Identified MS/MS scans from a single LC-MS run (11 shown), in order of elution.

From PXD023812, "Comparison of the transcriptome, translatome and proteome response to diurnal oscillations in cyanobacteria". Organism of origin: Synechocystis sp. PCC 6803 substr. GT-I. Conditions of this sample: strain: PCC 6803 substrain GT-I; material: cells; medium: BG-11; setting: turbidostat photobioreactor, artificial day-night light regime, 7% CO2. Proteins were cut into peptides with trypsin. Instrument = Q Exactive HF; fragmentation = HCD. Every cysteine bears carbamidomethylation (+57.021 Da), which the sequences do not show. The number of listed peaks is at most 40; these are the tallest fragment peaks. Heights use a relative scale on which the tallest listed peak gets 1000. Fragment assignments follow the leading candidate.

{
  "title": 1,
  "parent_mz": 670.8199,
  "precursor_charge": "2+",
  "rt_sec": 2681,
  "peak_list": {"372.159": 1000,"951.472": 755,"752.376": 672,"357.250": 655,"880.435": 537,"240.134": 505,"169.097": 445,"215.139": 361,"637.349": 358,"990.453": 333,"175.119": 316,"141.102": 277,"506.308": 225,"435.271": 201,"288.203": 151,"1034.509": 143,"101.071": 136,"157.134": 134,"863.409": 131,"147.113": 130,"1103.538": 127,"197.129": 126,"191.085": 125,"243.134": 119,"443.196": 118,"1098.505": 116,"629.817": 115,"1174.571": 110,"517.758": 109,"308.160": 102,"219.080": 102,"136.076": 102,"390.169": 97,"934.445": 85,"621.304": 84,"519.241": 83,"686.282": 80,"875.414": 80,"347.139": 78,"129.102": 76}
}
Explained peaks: [(101.071, "imm(Q)"), (175.119, "y1"), (191.085, "int(M(+15.99)A-CO)"), (215.139, "a2"), (219.080, "int(M(+15.99)A)"), (243.134, "b2"), (288.203, "y2"), (347.139, "int(M(+15.99)AQ)"), (372.159, "b3-H2O"), (390.169, "b3"), (435.271, "y3"), (443.196, "b4-H2O"), (506.308, "y4"), (637.349, "y5"), (686.282, "b6-H2O"), (752.376, "y6"), (863.409, "y7-NH3"), (880.435, "y7"), (934.445, "y8-NH3"), (951.472, "y8"), (1034.509, "y9-CH4SO"), (1098.505, "y9")]
First choice: ELM(+15.99)AQDMAFIR (0.99)
Order not shown by the fragments: E1-L2

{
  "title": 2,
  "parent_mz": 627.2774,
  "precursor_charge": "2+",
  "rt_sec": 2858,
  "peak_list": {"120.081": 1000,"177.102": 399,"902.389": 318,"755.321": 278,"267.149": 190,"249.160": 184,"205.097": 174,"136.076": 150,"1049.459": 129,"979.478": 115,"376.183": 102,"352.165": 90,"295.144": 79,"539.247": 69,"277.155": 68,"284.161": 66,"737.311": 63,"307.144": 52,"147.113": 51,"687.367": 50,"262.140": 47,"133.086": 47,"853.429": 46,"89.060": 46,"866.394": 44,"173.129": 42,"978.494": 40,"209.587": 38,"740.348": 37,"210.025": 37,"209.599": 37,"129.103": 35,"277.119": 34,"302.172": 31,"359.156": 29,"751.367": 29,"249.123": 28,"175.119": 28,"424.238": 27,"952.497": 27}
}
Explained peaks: [(120.081, "imm(F)"), (129.103, "y1-H2O"), (136.076, "imm(Y)"), (147.113, "y1"), (177.102, "a2"), (205.097, "b2"), (249.123, "int(FE-CO)"), (262.140, "y2"), (267.149, "int(FF-CO)"), (277.119, "int(FE)"), (295.144, "int(FF)"), (352.165, "b3"), (359.156, "y3-NH3"), (376.183, "y3"), (539.247, "y4"), (737.311, "y6-H2O"), (755.321, "y6"), (902.389, "y7"), (1049.459, "y8")]
First choice: GFFFESYNDK (0.99)
Order not shown by the fragments: G1-F2, E5-S6

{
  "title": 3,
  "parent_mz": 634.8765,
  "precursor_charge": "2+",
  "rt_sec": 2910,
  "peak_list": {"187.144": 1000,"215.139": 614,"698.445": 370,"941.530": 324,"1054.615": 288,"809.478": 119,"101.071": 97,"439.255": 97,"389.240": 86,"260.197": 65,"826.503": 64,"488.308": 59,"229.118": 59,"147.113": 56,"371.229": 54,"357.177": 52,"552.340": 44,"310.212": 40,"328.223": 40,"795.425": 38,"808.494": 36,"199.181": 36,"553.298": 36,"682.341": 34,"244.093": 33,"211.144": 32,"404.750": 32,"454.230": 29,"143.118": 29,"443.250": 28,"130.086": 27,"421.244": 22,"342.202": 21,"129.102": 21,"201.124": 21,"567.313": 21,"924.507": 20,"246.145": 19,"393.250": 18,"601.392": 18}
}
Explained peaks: [(101.071, "imm(Q)"), (129.102, "y1-H2O"), (130.086, "y1-NH3"), (147.113, "y1"), (187.144, "a2"), (201.124, "int(ID-CO)"), (211.144, "int(PL)"), (215.139, "b2"), (229.118, "int(ID)"), (244.093, "int(DQ)"), (260.197, "y2"), (310.212, "b3-H2O"), (328.223, "b3"), (342.202, "int(LID)"), (357.177, "int(IDQ)"), (371.229, "y3-H2O"), (389.240, "y3"), (404.750, "y7-H2O(2+)"), (439.255, "int(PLVE)"), (443.250, "b4"), (454.230, "int(IDQP)"), (488.308, "y4"), (552.340, "int(PLVEI)"), (553.298, "b5-H2O"), (601.392, "y5"), (698.445, "y6"), (808.494, "y7-H2O"), (809.478, "y7-NH3"), (826.503, "y7"), (924.507, "y8-NH3"), (941.530, "y8"), (1054.615, "y9")]
First choice: TLIDQPLVEIK (0.99)
Order not shown by the fragments: T1-L2

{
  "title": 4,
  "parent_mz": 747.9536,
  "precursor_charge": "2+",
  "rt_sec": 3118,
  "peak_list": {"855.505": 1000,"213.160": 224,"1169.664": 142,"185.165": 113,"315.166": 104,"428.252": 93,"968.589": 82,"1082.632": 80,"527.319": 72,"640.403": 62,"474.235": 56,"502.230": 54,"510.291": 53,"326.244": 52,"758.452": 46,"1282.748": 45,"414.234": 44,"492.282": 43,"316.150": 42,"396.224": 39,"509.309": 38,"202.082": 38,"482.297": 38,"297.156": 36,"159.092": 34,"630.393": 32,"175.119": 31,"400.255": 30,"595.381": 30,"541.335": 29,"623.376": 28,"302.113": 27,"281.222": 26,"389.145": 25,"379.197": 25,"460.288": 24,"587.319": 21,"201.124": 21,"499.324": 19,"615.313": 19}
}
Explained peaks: [(175.119, "y1"), (185.165, "a2"), (201.124, "int(LS)"), (202.082, "int(SN)"), (213.160, "b2"), (297.156, "int(PGAA)"), (315.166, "int(LSN)"), (326.244, "b3"), (396.224, "int(PGAAV)"), (428.252, "y9(2+)"), (460.288, "y4"), (499.324, "a5"), (509.309, "b5-H2O"), (510.291, "b5-NH3"), (527.319, "b5"), (623.376, "b6-NH3"), (630.393, "y6"), (640.403, "b6"), (758.452, "y8"), (855.505, "y9"), (968.589, "y10"), (1082.632, "y11"), (1169.664, "y12"), (1282.748, "y13")]
First choice: VLLSNLPGAAVTAIR (0.99)
Order not shown by the fragments: V1-L2, G8-A9, A10-V11, T12-I14

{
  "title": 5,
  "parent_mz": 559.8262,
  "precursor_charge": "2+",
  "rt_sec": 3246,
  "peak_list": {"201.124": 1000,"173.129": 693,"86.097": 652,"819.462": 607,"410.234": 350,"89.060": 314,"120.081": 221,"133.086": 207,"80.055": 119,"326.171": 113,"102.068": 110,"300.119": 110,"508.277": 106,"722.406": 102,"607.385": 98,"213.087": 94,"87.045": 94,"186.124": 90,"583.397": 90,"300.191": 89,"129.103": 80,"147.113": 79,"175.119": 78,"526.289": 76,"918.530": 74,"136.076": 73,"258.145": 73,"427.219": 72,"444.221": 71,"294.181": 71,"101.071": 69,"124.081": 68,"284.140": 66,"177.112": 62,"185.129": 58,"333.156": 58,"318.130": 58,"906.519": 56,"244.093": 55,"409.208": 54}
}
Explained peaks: [(86.097, "imm(L/I)"), (120.081, "imm(F)"), (129.103, "y1-H2O"), (147.113, "y1"), (173.129, "a2"), (201.124, "b2"), (213.087, "int(PD)"), (294.181, "y2"), (300.191, "b3"), (326.171, "int(PDI)"), (410.234, "y7(2+)"), (427.219, "int(PDIT)"), (526.289, "int(PDITV)"), (607.385, "y5"), (722.406, "y6"), (819.462, "y7"), (918.530, "y8")]
First choice: SLVPDITVFK (0.99)
Order not shown by the fragments: S1-L2, I6-V8

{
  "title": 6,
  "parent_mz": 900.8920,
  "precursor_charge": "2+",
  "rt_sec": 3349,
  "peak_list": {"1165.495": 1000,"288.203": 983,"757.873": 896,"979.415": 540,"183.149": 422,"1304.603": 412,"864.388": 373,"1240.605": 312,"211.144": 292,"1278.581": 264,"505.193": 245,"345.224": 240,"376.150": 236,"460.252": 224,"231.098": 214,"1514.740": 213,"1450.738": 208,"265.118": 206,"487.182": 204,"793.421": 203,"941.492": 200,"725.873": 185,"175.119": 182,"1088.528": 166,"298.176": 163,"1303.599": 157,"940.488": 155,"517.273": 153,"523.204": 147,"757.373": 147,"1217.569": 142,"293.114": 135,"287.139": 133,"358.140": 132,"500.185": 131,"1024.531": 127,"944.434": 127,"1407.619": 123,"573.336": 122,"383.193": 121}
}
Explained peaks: [(175.119, "y1"), (265.118, "a2"), (293.114, "b2"), (345.224, "y3"), (376.150, "b3-H2O"), (460.252, "y4"), (505.193, "b4-H2O"), (517.273, "y5"), (523.204, "b4"), (864.388, "y8"), (979.415, "y9"), (1165.495, "y10"), (1278.581, "y11"), (1407.619, "y12")]
First choice: EYTEIWDSMEGDLGR (0.99)
Order not shown by the fragments: E1-Y2, S8-E10, L13-G14
Probable second peptide in the scan: ADVPLSEM(+15.99)FGYIGDLR, charge 2, m/z 899.94; its peaks: y2 288.203, b4 383.193, y5 573.336, y7 793.421, y8 940.488, y11 1303.599

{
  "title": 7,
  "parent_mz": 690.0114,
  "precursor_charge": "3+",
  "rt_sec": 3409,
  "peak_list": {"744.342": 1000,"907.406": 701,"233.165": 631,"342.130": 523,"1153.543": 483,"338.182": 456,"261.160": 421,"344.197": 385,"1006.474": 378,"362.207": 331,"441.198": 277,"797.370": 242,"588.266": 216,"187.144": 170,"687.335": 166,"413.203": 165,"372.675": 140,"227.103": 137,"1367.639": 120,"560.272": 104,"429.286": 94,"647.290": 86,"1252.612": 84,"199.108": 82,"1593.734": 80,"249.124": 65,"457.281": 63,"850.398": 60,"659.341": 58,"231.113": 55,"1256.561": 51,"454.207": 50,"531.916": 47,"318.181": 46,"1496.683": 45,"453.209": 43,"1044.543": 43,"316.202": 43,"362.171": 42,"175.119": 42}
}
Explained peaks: [(175.119, "y1"), (199.108, "int(PE-CO)"), (227.103, "int(PE)"), (231.113, "int(FT-H2O)"), (233.165, "a2"), (249.124, "int(FT)"), (261.160, "b2"), (338.182, "y2"), (342.130, "int(PED)"), (344.197, "b3-H2O"), (362.171, "int(DVF)"), (362.207, "b3"), (372.675, "y6(2+)"), (441.198, "int(PEDV)"), (453.209, "y3"), (454.207, "y7(2+)"), (457.281, "b4-H2O"), (588.266, "int(PEDVF)"), (647.290, "y5"), (687.335, "int(PEDVFV)"), (744.342, "y6"), (797.370, "y13(2+)"), (907.406, "y7"), (1006.474, "y8"), (1044.543, "b9-H2O"), (1153.543, "y9"), (1252.612, "y10"), (1367.639, "y11"), (1496.683, "y12"), (1593.734, "y13")]
First choice: LFTLPEDVFVYPGHDYR (0.99)
Order not shown by the fragments: L1-F2, G13-H14

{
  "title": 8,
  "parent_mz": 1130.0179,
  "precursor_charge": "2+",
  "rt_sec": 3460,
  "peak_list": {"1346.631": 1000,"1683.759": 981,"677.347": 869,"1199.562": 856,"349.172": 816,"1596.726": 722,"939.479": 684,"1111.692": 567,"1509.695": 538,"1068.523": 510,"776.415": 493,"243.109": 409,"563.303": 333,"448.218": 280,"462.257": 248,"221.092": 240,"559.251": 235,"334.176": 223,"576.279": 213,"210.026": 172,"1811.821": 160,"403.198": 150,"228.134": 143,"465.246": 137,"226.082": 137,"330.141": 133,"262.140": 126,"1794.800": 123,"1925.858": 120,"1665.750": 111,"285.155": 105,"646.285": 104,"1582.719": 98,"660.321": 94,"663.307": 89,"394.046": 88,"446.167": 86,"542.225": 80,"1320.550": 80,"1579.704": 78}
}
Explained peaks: [(221.092, "b2"), (228.134, "int(IN)"), (243.109, "int(NQ)"), (262.140, "y2"), (285.155, "int(GIN)"), (330.141, "int(NQS)"), (334.176, "b3"), (349.172, "y3"), (448.218, "b4"), (462.257, "y4"), (559.251, "b5-NH3"), (563.303, "y5"), (576.279, "b5"), (646.285, "b6-NH3"), (660.321, "y6-NH3"), (663.307, "b6"), (677.347, "y6"), (776.415, "y7"), (939.479, "y8"), (1068.523, "y9"), (1199.562, "y10"), (1320.550, "b11"), (1346.631, "y11"), (1509.695, "y12"), (1579.704, "y13-NH3"), (1596.726, "y13"), (1665.750, "y14-H2O"), (1683.759, "y14"), (1794.800, "y15-NH3"), (1811.821, "y15"), (1925.858, "y16")]
First choice: YGINQSSYFMEYVNTISDK (0.99)
Order not shown by the fragments: Y1-G2, D18-K19

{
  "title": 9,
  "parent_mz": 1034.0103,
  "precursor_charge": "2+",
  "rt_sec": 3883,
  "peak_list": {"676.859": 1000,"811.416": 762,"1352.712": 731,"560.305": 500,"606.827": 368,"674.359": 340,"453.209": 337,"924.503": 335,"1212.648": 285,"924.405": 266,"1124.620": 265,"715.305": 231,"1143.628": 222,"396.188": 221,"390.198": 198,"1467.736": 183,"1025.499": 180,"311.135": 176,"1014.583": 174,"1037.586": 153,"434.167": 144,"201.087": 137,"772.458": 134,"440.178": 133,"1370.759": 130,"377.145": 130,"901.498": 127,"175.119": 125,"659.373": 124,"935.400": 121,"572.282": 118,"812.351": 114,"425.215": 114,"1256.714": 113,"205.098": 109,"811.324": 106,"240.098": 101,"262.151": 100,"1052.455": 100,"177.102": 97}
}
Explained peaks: [(175.119, "y1"), (177.102, "int(GF-CO)"), (205.098, "int(GF)"), (262.151, "y2"), (377.145, "int(GGFD)"), (396.188, "b5"), (425.215, "a6"), (453.209, "b6"), (674.359, "y6"), (676.859, "y12(2+)"), (715.305, "b8"), (811.416, "y7"), (812.351, "b9"), (924.503, "y8"), (1025.499, "p-NH3(2+)"), (1037.586, "y9"), (1124.620, "y10"), (1352.712, "y12"), (1467.736, "y13")]
First choice: (-17.03)-QGLGGGFDPMSLIHNANLSR (0.99)
Order not shown by the fragments: Q1-G5, N15-L18

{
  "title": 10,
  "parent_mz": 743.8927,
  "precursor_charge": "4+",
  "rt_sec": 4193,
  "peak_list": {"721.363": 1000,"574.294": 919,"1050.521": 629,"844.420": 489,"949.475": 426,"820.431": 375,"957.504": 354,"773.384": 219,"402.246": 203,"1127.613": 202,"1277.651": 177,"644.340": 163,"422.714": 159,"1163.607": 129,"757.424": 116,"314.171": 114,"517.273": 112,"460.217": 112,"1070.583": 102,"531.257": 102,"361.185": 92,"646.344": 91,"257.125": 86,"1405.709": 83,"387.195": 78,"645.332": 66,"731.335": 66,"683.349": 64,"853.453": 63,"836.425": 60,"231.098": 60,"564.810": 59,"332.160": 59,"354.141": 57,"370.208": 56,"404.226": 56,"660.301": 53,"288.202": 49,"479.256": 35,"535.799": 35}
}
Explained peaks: [(231.098, "int(TE)"), (257.125, "int(QQ)"), (288.202, "y2"), (314.171, "b3"), (332.160, "int(PYA)"), (361.185, "y6(2+)"), (370.208, "int(GLAQ)"), (402.246, "y3"), (460.217, "int(PYAQ)"), (517.273, "y4"), (531.257, "int(PYAQA)"), (644.340, "int(PYAQAL)"), (721.363, "y6"), (773.384, "b7"), (820.431, "y7"), (844.420, "b8"), (949.475, "y8"), (957.504, "b9"), (1050.521, "y9"), (1070.583, "b10"), (1127.613, "b11"), (1163.607, "y10"), (1277.651, "y11"), (1405.709, "y12")]
First choice: IAEPYAQALIGLAQQQNLTEVFGDNLR (0.99)
Order not shown by the fragments: I1-E3, P4-Q7, L12-Q15, F22-G23, L26-R27

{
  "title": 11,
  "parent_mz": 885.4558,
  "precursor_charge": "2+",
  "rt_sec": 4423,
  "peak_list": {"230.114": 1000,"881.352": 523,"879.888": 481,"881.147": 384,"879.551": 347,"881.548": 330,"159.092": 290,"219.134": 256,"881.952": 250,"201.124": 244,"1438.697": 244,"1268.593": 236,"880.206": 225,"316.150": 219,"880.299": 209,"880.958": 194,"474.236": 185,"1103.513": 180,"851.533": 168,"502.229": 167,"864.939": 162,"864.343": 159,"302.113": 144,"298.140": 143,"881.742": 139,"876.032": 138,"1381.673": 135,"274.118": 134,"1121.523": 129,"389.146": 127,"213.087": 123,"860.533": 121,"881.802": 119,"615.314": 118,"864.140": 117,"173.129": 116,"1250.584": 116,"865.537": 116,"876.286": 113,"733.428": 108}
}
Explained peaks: [(201.124, "y2-H2O"), (219.134, "y2"), (502.229, "b9-NH3(2+)"), (1103.513, "b10-H2O"), (1121.523, "b10"), (1250.584, "b11-H2O"), (1268.593, "b11"), (1381.673, "b12"), (1438.697, "b13")]
First choice: DQNHPLLDSTFLGLSL (0.90)
Order not shown by the fragments: D1-T10, S15-L16